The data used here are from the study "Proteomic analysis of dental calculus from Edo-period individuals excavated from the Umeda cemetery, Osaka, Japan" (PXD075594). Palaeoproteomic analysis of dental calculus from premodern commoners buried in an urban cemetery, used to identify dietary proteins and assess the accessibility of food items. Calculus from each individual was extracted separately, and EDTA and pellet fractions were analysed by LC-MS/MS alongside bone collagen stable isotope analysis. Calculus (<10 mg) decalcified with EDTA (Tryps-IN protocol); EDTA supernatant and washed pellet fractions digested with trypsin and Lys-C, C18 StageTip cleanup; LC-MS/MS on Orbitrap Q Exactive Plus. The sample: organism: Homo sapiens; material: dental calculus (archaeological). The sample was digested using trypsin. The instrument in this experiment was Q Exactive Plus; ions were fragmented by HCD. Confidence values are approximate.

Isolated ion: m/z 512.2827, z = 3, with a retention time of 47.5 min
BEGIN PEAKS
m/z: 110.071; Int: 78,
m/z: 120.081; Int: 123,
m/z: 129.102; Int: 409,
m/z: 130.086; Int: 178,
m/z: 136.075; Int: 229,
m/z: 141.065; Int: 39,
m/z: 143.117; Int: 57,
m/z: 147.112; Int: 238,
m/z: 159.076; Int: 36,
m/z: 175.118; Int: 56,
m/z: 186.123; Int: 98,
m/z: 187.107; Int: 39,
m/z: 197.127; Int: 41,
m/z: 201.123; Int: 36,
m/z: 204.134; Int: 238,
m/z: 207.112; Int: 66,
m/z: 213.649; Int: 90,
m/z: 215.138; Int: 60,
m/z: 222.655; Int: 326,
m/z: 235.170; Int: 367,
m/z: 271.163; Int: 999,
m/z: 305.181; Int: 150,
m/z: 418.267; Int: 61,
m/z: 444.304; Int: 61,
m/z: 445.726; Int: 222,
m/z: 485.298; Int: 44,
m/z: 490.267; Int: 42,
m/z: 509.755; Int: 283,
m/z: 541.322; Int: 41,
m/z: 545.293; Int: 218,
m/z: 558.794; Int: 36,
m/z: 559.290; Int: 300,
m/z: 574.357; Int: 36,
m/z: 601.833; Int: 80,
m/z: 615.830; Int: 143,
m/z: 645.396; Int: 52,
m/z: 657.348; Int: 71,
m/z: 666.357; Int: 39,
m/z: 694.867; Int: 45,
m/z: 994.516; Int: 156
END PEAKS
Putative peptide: RLRN[Deamidated]AYDAGVLTGK
Assignment confidence: 99%
Molecular formula: C66H111N21O21; Theoretical neutral mass: 1533.8263 Da; Precursor error: -0.0 ppm; Backbone bonds with an ion: 9 of 13
Labelled peaks: {"129.10": "y1-H2O", "130.09": "y1-NH3", "136.08": "imm Y", "141.07": "int TG-H2O", "147.11": "y1", "159.08": "int TG", "186.12": "y2-H2O", "187.11": "y2-NH3", "197.13": "int LT-H2O", "201.12": "y4-NH3++", "204.13": "y2", "213.65": "b3++", "215.14": "int LT", "271.16": "b4++", "305.18": "y3", "418.27": "y4", "445.73": "b7++", "509.76": "b9++", "541.32": "b4", "559.29": "b10++", "574.36": "y6", "615.83": "b11++", "645.40": "y7", "657.35": "b12-H2O++", "666.36": "b12++", "694.87": "b13++", "994.52": "y10"}